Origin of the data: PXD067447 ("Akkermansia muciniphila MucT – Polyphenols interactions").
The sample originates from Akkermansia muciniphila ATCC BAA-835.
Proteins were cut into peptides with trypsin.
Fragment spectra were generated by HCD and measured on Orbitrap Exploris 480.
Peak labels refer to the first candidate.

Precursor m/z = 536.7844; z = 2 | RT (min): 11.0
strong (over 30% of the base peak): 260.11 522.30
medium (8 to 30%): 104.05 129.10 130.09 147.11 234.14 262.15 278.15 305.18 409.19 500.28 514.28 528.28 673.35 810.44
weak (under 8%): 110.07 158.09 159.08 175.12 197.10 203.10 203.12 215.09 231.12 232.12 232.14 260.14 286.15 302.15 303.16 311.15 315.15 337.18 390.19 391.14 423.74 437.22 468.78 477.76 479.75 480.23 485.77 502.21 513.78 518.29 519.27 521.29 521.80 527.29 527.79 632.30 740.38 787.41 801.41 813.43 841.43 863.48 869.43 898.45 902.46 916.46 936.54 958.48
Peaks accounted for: Imm-M at 104.05 | y1-NH3 at 158.09 | y1 at 175.12 | y2 at 232.14 | b2 at 286.15 | y6-NH3^2 at 337.18 | parent-H2O^2 at 527.79 | parent-NH3^2 at 528.28 | y6-NH3 at 673.35 | y7 at 787.41 | a7 at 813.43 | b7 at 841.43 | b8 at 898.45 | y8 at 916.46
Matches:
1. REPVVMEGR [0.90]
Modified residues: none
Molecular formula: C44H77N15O14S
Monoisotopic mass: 1071.5495 Da
Precursor mass error: +4.4 ppm
Intensity explained: 17%
Bond coverage: 4 of 8
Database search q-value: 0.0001
Source protein: Cytidylate kinase (cmk, B2UPF4)
Position in protein: 120-128